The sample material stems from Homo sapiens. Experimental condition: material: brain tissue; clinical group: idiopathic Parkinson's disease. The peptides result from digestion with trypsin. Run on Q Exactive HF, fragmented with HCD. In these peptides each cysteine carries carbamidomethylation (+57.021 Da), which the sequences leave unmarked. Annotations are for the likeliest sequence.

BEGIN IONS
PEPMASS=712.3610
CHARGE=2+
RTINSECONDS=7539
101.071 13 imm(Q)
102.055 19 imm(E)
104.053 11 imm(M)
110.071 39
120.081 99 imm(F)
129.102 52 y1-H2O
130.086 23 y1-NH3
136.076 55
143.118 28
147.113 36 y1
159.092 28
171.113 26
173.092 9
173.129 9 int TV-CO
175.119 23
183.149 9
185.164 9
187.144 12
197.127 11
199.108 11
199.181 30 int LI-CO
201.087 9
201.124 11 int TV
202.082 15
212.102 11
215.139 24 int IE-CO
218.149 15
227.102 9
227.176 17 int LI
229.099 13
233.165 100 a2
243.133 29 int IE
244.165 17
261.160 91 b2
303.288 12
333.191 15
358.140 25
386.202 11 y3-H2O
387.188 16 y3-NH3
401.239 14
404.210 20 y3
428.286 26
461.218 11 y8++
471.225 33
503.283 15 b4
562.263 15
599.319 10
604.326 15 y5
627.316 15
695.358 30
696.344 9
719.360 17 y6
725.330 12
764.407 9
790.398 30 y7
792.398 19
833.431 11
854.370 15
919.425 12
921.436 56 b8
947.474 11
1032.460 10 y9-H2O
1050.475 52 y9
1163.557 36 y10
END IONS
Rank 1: FLIEMADTVQEK
Chance of being right: 99%
Also possible: nothing close
Modified residues: none
Theoretical neutral mass: 1422.7065 Da
Precursor mass error: +0.7 ppm
Share of listed intensity explained: 57%
Bonds covered: 9 of 11
Species: Homo sapiens
Observed mass: 1422.707 Da